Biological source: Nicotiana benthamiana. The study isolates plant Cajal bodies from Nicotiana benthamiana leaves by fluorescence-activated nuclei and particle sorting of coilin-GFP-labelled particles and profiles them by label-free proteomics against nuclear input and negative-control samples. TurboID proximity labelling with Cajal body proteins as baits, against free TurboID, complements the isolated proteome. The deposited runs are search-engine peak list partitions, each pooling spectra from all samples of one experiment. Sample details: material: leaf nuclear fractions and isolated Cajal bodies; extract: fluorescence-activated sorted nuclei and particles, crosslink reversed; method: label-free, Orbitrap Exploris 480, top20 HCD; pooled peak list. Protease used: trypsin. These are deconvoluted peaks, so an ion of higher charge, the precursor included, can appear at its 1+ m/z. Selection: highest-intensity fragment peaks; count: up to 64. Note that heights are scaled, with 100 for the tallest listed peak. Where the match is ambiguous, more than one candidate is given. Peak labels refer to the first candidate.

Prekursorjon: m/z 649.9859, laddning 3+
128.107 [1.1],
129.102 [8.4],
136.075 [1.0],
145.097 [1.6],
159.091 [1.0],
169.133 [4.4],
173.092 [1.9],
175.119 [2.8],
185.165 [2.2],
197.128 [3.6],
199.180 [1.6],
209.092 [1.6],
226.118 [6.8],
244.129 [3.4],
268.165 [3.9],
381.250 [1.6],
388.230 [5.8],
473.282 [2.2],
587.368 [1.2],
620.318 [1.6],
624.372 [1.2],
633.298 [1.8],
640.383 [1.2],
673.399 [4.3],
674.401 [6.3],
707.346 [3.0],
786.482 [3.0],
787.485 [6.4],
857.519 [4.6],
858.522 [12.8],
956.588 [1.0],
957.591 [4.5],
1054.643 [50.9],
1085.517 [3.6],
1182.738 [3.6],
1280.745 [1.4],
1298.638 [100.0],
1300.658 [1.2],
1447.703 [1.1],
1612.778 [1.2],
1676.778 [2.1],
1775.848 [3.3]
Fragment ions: 175.12 [y1] | 620.32 [y5] | 1676.78 [y14] | 1775.85 [y15] | 173.09 [b2] | 1085.52 [b10] | 1612.78 [y14-CH4SO] | 145.10 [a2] | 159.09 [imm. W]
Possible sequences:
1. TAVVDRDVDNGWLM[Oxidation]GQR | fairly confident
PTMs: oxidation on M14; Monoisotopic mass: 1946.9269 Da; Precursor mass error: +4.6 ppm; Explained intensity: 7%; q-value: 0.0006; Measured neutral mass: 1946.936 Da